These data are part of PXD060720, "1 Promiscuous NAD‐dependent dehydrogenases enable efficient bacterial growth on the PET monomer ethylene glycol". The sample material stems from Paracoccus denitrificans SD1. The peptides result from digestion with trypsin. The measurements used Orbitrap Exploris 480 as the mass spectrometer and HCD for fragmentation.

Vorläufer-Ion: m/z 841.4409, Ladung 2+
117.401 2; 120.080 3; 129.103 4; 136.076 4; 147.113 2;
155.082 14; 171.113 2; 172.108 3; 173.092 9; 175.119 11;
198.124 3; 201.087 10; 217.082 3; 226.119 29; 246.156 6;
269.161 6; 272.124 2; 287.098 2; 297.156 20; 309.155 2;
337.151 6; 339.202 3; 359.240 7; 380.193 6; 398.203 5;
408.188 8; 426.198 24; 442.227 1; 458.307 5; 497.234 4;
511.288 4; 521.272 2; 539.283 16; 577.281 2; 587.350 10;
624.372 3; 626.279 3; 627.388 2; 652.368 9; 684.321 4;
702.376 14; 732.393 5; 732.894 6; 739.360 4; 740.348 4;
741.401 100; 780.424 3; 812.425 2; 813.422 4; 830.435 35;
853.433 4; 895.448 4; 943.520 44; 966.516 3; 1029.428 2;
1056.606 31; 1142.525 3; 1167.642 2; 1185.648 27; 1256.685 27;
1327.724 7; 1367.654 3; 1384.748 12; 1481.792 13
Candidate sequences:
* AEPGAAELLQDEVLAR (0.99)
PTMs: none
Intensity explained: 84%
Backbone bonds with an ion: 14 of 15
From protein: ATPases involved in chromosome partitioning-like protein (Pden_0845, A1B0B3)
Species: Paracoccus denitrificans
Marked peaks: int(PG) = 155.082; a(2) = 173.092; y(1) = 175.119; b(2) = 201.087; int(PGA) = 226.119; y(2) = 246.156; int(AAE) = 272.124; int(PGAA) = 297.156; b(4)-H2O = 337.151; y(3) = 359.240; a(5) = 398.203; b(5)-H2O = 408.188; b(5) = 426.198; y(4) = 458.307; b(6) = 497.234; int(PGAAEL) = 539.283; y(5) = 587.350; b(7) = 626.279; y(6) = 702.376; y(14)-H2O++ = 732.393; y(14)-NH3++ = 732.894; b(8) = 739.360; y(14)++ = 741.401; y(7)-H2O = 812.425; y(7) = 830.435; y(8) = 943.520; y(9) = 1056.606; y(10)-H2O = 1167.642; y(10) = 1185.648; y(11) = 1256.685; y(12) = 1327.724; y(13) = 1384.748; y(14) = 1481.792